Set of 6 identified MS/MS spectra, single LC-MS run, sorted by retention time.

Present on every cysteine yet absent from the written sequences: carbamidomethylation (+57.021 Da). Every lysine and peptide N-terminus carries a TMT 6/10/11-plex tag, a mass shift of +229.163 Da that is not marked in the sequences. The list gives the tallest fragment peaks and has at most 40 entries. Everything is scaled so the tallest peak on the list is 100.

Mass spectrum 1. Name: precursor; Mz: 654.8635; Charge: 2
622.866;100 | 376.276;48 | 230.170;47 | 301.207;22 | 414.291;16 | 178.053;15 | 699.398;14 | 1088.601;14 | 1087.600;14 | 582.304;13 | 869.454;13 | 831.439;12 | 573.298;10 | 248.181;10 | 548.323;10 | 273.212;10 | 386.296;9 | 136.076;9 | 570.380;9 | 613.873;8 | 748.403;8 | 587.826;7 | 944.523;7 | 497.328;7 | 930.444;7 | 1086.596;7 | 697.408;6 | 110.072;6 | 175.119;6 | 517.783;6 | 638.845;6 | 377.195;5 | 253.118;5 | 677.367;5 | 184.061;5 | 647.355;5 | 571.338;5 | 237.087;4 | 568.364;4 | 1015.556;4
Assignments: 376.276 is y1, 548.323 is y3, 677.367 is y4, 748.403 is y5, 301.207 is b1, 414.291 is b2, 831.439 is y6-CH4SO, 944.523 is y7-CH4SO, 497.328 is b3-CH4SO, 568.364 is b4-CH4SO, 697.408 is b5-CH4SO, 869.454 is b7-CH4SO, 273.212 is a1, 386.296 is a2, 622.866 is precursor-CH4SO²⁺, 230.170 is intact tag
Proposed peptide: ALM(ox)AEGDK [99%]

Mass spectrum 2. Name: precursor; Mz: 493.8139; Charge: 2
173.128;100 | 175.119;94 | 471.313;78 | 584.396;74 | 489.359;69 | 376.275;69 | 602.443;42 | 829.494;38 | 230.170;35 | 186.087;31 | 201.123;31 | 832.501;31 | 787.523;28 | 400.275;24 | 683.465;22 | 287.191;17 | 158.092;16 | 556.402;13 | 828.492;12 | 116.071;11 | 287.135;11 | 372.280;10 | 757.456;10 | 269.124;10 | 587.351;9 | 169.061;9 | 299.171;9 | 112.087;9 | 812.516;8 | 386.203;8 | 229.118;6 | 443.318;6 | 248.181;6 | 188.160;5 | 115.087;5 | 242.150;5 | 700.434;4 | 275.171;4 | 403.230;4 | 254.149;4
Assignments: 175.119 is y1, 403.230 is y3, 587.351 is y5, 700.434 is y6, 287.191 is b1, 400.275 is b2, 471.313 is b3, 584.396 is b4, 683.465 is b5, 158.092 is y1-NH3, 287.135 is y2-NH3, 386.203 is y3-NH3, 372.280 is a2, 443.318 is a3, 556.402 is a4, 112.087 is Imm-R-NH3, 230.170 is intact tag
Proposed peptide: GIAIVER [99%]

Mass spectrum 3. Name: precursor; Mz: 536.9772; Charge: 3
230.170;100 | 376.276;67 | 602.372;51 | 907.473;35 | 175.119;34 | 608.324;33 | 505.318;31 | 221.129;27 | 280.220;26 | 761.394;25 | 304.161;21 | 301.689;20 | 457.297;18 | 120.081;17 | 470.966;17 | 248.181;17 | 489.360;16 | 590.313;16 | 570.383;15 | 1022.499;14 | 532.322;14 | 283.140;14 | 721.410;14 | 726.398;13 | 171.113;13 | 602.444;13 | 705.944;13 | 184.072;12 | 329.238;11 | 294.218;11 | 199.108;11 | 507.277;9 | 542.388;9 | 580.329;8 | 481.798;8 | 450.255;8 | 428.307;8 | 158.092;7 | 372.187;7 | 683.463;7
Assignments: 175.119 is y1, 304.161 is y2, 1022.499 is y8, 294.218 is b1²⁺, 481.798 is b4²⁺, 532.322 is b5²⁺, 158.092 is y1-NH3, 120.081 is Imm-F, 230.170 is intact tag
Proposed peptide: KPMFTLEER [90%]
Likely also present: GYGTLADVPEK [z=3] - 376.276 is y1, 450.255 is b2, 505.318 is y2, 507.277 is b3, 602.372 is y3, 608.324 is b4, 721.410 is b5, 907.473 is b7

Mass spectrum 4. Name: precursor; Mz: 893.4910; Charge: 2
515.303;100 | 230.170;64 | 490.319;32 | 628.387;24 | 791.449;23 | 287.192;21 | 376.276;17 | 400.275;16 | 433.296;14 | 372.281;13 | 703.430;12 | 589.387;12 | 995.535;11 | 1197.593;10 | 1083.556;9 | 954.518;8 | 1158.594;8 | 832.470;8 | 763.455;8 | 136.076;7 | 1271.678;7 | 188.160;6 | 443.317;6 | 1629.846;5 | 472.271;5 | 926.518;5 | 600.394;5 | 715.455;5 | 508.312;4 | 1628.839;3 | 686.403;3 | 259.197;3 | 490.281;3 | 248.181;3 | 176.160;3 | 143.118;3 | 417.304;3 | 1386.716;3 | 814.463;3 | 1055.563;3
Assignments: 376.276 is y1, 433.296 is y2, 490.319 is y3, 589.387 is y4, 703.430 is y5, 832.470 is y6, 995.535 is y7, 1158.594 is y8, 1271.678 is y9, 1386.716 is y10, 287.192 is b1, 400.275 is b2, 515.303 is b3, 628.387 is b4, 791.449 is b5, 954.518 is b6, 1083.556 is b7, 1197.593 is b8, 686.403 is y5-NH3, 814.463 is y6-H2O, 259.197 is a1, 372.281 is a2, 600.394 is a4, 763.455 is a5, 926.518 is a6, 1055.563 is a7, 136.076 is Imm-Y, 230.170 is intact tag
Proposed peptide: GIDIYYENVGGK [99%]

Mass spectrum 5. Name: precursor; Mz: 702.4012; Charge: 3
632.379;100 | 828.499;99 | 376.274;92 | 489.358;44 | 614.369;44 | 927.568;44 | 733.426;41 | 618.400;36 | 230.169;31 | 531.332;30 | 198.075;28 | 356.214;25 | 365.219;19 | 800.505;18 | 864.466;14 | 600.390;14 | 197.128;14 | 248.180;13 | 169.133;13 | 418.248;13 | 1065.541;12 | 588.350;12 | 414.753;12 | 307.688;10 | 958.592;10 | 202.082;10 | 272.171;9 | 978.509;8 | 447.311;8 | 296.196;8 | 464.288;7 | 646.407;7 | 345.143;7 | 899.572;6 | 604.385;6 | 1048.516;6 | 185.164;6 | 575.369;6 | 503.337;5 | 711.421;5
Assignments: 376.274 is y1, 489.358 is y2, 618.400 is y3, 733.426 is y4, 864.466 is y5, 978.509 is y6, 1065.541 is y7, 418.248 is b2, 531.332 is b3, 632.379 is b4, 828.499 is b6, 927.568 is b7, 600.390 is y3-H2O, 1048.516 is y7-NH3, 614.369 is b4-H2O, 711.421 is b5-H2O, 503.337 is a3, 604.385 is a4, 800.505 is a6, 899.572 is a7, 169.133 is internal PV-CO, 197.128 is internal PV, 202.082 is internal SN, 296.196 is internal PVV, 230.169 is intact tag
Proposed peptide: STLTPVVISNMDEIK [99%]

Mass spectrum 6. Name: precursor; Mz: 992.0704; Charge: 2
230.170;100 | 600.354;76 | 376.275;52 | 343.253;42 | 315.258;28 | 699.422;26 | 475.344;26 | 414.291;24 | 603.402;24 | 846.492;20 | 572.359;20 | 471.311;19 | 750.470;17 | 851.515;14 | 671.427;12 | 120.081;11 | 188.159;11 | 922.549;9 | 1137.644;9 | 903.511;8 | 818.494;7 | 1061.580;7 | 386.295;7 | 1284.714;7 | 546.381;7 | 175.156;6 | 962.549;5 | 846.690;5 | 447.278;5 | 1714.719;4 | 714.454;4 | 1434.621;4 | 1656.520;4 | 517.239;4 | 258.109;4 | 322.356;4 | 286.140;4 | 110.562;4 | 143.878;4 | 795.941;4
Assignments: 376.275 is y1, 475.344 is y2, 546.381 is y3, 603.402 is y4, 750.470 is y5, 851.515 is y6, 922.549 is y7, 1137.644 is y10, 1284.714 is y11, 343.253 is b1, 414.291 is b2, 471.311 is b3, 600.354 is b4, 699.422 is b5, 846.492 is b6, 903.511 is b7, 1061.580 is b9, 315.258 is a1, 386.295 is a2, 572.359 is a4, 671.427 is a5, 818.494 is a6, 258.109 is internal AGE, 286.140 is internal GEV, 120.081 is Imm-F, 230.170 is intact tag
Proposed peptide: LAGEVFGSAATFGAVK [99%]

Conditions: The proteins underwent trypsin digestion.